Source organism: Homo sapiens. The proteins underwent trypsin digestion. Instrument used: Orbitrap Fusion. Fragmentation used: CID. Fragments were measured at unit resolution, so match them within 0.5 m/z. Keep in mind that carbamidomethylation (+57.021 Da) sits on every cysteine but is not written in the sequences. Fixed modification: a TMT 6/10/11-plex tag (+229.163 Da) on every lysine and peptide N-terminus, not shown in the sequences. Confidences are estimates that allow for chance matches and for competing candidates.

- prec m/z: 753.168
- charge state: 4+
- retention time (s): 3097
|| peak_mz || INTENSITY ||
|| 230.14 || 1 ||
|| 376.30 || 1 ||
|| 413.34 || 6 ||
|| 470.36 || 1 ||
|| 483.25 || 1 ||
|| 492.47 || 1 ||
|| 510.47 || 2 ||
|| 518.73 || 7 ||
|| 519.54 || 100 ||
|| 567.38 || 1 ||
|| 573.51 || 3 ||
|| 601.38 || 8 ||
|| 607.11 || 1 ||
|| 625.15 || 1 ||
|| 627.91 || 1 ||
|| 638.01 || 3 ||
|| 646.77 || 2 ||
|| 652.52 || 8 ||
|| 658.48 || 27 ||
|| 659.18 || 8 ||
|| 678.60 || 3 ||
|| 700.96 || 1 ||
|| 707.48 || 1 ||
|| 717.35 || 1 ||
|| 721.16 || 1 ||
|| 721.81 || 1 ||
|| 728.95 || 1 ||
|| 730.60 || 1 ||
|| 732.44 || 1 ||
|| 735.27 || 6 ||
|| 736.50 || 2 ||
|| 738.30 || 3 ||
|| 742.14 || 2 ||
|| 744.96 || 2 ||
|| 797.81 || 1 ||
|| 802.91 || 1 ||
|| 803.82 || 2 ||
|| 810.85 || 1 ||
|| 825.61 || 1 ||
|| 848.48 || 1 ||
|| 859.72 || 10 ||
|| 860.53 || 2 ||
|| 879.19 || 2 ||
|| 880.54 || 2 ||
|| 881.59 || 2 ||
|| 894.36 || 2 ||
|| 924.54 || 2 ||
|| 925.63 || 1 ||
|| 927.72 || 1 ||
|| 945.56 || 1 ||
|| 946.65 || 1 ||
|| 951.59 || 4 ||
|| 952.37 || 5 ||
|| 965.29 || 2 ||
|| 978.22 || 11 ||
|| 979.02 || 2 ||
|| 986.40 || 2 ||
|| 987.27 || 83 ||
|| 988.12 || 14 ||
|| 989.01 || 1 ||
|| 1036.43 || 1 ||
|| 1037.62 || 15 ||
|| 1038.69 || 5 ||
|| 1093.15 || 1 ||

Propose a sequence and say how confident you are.
- THKPDPGTPQHTSSRPPEPQK	confident

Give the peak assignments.
413.34  b3^2
519.54  b5^2
573.51  y13^3
601.38  y3
652.52  y16-H2O^3
658.48  y16^3
678.60  y10^2
859.72  y13^2
978.22  y16-H2O^2
987.27  y16^2
1037.62  b5
1038.69  b5 M+1

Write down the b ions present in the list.
b3 and b5.

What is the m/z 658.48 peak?
The ion y16^3 gives the peak at m/z 658.48; it corresponds to the last 16 residues (PGTPQHTSSRPPEPQK), charge 3+.

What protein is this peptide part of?
Tight junction protein 2 (TJP2, Q9UDY2), residues 1124 to 1144.

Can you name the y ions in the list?
y3, y10, y13 and y16.